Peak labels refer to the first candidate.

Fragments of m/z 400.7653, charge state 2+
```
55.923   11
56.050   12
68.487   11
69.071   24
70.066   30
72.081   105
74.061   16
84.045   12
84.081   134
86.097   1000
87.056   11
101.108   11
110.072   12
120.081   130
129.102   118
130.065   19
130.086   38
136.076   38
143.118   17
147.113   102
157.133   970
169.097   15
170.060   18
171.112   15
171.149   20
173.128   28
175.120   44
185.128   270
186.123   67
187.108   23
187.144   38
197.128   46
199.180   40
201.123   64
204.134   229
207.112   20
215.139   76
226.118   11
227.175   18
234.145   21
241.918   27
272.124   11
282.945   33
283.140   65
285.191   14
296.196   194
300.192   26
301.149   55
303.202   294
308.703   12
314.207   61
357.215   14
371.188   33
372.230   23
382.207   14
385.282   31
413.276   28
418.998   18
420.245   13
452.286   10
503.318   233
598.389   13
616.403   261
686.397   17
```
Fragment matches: 147.11 (y1 +K) | 204.13 (y2 +G) | 303.20 (y3 +V) | 503.32 (y5 +TV) | 616.40 (y6 +I) | 308.70 (y6^2+) | 185.13 (b2 +AI) | 129.10 (y1-H2O) | 130.09 (y1-NH3) | 186.12 (y2-H2O) | 187.11 (y2-NH3) | 285.19 (y3-H2O) | 598.39 (y6-H2O) | 300.19 (y6-NH3^2+) | 157.13 (a2) | 173.13 (TV-CO internal) | 187.14 (IT-CO internal) | 197.13 (IT-H2O internal) | 199.18 (II-CO internal) | 201.12 (TV internal) | 215.14 (IT internal) | 227.18 (II internal) | 296.20 (ITV-H2O internal) | 314.21 (ITV internal) | 357.22 (TVVG internal) | 413.28 (ITVV internal) | 72.08 (imm. V) | 74.06 (imm. T) | 84.08 (imm. K-NH3) | 86.10 (imm. L/I) | 101.11 (imm. K)
Rank 1: AIITVVGK (prob. 98%)
Mods: none | Calculated monoisotopic mass: 799.5167 Da | Cleavages seen: 5 of 7 | Taxon: Segatella baroniae

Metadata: The biological material was derived from Segatella baroniae B14. The digestion used trypsin. Fragmentation by HCD; spectra measured on Q Exactive HF.